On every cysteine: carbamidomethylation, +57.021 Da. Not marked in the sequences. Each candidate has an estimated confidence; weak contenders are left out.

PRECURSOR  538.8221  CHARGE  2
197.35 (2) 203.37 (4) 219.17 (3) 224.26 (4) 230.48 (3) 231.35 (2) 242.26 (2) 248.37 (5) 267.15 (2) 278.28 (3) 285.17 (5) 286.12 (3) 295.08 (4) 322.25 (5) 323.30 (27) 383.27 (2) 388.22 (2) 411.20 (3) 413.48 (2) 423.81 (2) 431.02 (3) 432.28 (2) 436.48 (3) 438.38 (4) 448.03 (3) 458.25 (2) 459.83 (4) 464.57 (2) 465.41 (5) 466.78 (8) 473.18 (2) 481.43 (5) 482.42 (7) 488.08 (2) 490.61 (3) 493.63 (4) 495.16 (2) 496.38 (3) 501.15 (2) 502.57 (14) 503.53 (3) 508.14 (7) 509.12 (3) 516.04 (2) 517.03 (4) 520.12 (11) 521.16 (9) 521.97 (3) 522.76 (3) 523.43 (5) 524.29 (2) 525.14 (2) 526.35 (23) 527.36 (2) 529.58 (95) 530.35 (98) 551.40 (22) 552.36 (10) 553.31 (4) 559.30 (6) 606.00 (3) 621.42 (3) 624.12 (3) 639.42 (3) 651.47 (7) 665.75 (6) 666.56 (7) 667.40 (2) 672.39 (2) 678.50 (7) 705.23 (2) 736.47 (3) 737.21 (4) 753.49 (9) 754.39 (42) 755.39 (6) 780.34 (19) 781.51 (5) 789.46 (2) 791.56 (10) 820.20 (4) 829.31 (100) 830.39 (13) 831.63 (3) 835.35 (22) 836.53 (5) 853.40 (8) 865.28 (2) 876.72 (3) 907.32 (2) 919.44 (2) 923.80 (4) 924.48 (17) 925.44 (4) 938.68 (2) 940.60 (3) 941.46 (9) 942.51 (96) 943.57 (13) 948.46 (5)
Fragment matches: y2+ = 224.26, y3+ = 323.30, y5+ = 551.40, y7+ = 829.31, y8+ = 942.51, b3+ = 411.20, b4+ = 526.35, b5+ = 639.42, b6+ = 754.39, b7+ = 853.40, b8+ = 924.48, b5-H2O+ = 621.42, b6-H2O+ = 736.47, b7-H2O+ = 835.35, a3+ = 383.27, precursor-H2O++ = 529.58, b4+ 13C = 527.36, y5+ 13C = 552.36, b6+ 13C = 755.39, y7+ 13C = 830.39, y8+ 13C = 943.57
Sequence: K[Label:13C(6)]LYDIDVAK[Label:13C(6)]
Certainty: 99%
Mods: a heavy SILAC label on K1 and a heavy SILAC label on K9
Calculated mass: 1075.6316 Da
Precursor error: -1.8 ppm
Backbone bonds with an ion: 8 of 8
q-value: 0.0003
Protein match: Large ribosomal subunit protein uL23 (Rpl23a, P62751)
Protein's organism: Mus musculus
Precursor neutral mass: 1075.630 Da
Residues whose order the peaks leave open: none

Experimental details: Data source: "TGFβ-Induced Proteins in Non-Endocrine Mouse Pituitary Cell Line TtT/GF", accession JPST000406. Source organism: Mus musculus. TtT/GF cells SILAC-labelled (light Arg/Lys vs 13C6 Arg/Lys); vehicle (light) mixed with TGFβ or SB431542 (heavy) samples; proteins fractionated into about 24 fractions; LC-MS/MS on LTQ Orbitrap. The sample: strain: TtT/GF; material: cultured cells; silac mix: vehicle (light) and TGFβ (heavy); fraction: fraction 11. Enzymatic digestion was performed using trypsin. The mass spectrometer was LTQ Orbitrap. Expect fragment mass errors of up to 0.5 m/z.